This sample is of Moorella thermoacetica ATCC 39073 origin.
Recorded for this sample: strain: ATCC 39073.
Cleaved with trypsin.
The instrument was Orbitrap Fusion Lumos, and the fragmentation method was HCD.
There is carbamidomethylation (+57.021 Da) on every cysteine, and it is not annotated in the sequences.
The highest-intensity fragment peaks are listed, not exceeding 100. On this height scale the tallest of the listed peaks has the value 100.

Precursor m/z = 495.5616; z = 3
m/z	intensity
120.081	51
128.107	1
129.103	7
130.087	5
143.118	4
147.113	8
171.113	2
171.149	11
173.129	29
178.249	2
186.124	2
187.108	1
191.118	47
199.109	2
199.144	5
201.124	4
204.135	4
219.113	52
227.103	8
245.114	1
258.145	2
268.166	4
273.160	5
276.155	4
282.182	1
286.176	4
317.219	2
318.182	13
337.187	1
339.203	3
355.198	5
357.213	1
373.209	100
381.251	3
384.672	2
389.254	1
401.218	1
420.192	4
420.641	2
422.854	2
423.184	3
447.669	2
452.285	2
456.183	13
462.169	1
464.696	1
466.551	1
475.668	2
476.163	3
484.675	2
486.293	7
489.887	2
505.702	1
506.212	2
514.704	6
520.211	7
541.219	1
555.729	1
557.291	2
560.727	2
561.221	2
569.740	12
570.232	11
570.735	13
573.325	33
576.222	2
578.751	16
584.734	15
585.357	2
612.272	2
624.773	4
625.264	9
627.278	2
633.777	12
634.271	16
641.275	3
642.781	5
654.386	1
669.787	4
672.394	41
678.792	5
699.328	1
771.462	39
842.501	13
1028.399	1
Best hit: SIQPGQFDQEIGK + a calcium ion in place of two protons (+37.947 Da) (site open)
P(correct): 0.75
Could also be: nothing close
Ion assignments:
m/z 120.08: Imm-F
m/z 129.10: y1-18
m/z 130.09: y1-17
m/z 147.11: y1
m/z 173.13: a2
m/z 186.12: y2-18
m/z 187.11: y2-17
m/z 201.12: b2
m/z 204.14: y2
m/z 317.22: y3
m/z 339.20: internal IQP
m/z 466.55: y12(3+)
m/z 489.89: parent-17(3+)
m/z 557.29: y5-17
m/z 578.75: y10(2+)
m/z 633.78: y11-18(2+)
m/z 634.27: y11-17(2+)
m/z 642.78: y11(2+)
m/z 699.33: y12(2+)